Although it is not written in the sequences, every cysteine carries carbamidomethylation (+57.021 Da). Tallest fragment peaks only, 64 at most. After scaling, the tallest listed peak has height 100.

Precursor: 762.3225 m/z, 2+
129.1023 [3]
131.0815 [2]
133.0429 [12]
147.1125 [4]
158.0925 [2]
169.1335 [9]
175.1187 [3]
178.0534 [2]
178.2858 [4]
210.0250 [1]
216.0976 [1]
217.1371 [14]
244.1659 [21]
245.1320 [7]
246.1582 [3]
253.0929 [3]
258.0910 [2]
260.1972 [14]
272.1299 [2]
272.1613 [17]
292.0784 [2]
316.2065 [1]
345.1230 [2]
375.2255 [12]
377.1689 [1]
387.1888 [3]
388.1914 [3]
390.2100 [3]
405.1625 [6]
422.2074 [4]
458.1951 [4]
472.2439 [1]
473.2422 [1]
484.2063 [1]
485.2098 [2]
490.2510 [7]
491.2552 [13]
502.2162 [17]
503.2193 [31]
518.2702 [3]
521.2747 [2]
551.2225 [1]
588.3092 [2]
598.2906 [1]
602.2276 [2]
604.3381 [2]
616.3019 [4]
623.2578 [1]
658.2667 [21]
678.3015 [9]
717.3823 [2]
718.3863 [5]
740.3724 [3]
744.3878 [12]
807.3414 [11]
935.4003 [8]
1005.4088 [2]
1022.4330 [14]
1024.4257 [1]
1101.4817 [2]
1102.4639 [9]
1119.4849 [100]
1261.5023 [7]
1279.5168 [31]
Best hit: IMCPSQECQTNR (0.99)
Elemental formula: C58H98N20O22S3; Monoisotopic mass: 1522.6327 Da; Error: -1.5 ppm; Bond coverage: 9 of 11; Source protein: DNA replication licensing factor MCM7 (Mcm7, Q61881); Position in protein: 204-215; Protein's organism: Mus musculus; Cleavage: one end was not made by the enzyme; Order taken from the database: I1-M2, T10-N11
Peak identities:
imm. C(cam): 133.04
y1-NH3: 158.09
y1: 175.12
int SQ: 216.10
a2: 217.14
b2: 245.13
int CP: 258.09
int MC: 292.08
int CPS: 345.12
a3: 377.17
y3: 390.21
b3: 405.16
b4-H2O: 484.21
b4: 502.22
y4: 518.27
int PSQEC: 602.23
y5: 678.30
y6: 807.34
y7: 935.40
y8-NH3: 1005.41
y8: 1022.43
y9-H2O: 1101.48
y9-NH3: 1102.46
y9: 1119.48
y10-H2O: 1261.50
y10: 1279.52

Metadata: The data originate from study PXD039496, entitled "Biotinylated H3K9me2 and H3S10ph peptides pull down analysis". Sample from Mus musculus. Biotinylated peptides bound to streptavidin magnetic beads, incubated with RIPA cell lysate, washed, on-bead trypsin digestion. Experimental condition: strain: EGFP-SSC cell line; material: spermatogonial stem cell lysate; time: 48 h differentiation co-culture; extract: biotin-streptavidin peptide pull-down, on-bead digest. Digestion of the proteins employed trypsin. These spectra were measured on Orbitrap Fusion Lumos. Fragment peaks have been charge-reduced to 1+ wherever their charge could be determined.